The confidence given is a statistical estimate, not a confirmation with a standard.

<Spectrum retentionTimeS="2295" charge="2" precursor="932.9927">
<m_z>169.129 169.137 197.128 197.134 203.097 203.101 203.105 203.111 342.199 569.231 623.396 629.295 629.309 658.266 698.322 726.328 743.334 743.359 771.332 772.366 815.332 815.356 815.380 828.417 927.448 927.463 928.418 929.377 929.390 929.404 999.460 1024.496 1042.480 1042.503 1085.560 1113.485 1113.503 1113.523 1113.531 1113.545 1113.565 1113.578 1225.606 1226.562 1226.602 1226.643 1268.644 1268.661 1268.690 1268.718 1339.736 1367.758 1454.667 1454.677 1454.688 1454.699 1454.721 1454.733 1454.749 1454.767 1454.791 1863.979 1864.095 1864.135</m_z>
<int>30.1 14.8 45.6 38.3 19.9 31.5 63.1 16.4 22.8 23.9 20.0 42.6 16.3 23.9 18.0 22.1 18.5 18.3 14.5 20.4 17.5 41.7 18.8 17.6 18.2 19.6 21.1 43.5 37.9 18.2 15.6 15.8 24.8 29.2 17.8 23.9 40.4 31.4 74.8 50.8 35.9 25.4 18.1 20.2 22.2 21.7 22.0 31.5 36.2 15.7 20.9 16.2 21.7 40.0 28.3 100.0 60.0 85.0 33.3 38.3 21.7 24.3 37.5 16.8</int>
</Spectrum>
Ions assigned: y2-H2O 197.128; b7 815.356; b8 929.390; b9 1042.480; b10 1113.523; b11 1226.602; b13 1454.721
Match: ADIREDDNIAIIDVPVP
Estimated confidence: high, 90%
Modified residues: none; Monoisotopic mass: 1863.9578 Da; Precursor error: +7.0 ppm; Protein match: Integral membrane protein 2A (ITM2A, O43736); Protein positions: 115-131; Organism: Homo sapiens; Measured neutral mass: 1863.971 Da; Residues whose order the peaks leave open: A1-D7, I12-D13, V14-P17

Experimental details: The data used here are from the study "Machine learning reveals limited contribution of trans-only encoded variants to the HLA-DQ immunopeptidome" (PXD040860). Species sampled: Homo sapiens. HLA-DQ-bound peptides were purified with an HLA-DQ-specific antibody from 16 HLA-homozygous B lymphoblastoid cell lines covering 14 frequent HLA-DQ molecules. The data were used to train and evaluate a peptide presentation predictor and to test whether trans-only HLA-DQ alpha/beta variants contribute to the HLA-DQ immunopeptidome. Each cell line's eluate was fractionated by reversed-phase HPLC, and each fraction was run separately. Experimental condition: run type: fraction series; strain: IHW09063; material: HLA-homozygous B lymphoblastoid cells; medium: RPMI with 15% fetal bovine serum and sodium pyruvate; extract: HLA-DQ-bound peptides (SPVL3 antibody affinity eluate); fraction: RP-HPLC fraction 24. Enzyme: none (no digestion step). The mass spectrometer was TripleTOF 5600.